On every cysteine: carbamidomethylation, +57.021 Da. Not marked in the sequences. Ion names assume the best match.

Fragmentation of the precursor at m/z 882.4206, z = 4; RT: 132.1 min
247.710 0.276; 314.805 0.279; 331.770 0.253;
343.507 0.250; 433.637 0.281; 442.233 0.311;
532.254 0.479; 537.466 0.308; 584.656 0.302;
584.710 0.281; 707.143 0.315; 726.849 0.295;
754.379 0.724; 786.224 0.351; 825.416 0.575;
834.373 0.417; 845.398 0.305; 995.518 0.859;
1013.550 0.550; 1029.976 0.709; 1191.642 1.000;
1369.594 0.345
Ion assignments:
y6	754.379
y7	825.416
y9	995.518
y11	1191.642
b7	834.373
ID: ESGYFHIQATKPDTAGCGVNDSPVGLAAYIMEK [tentative]
Observed mass: 3525.653 Da

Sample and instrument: The sample originates from Sparus aurata. Proteolysis was carried out with trypsin. Mass spectrometer used: Q Exactive.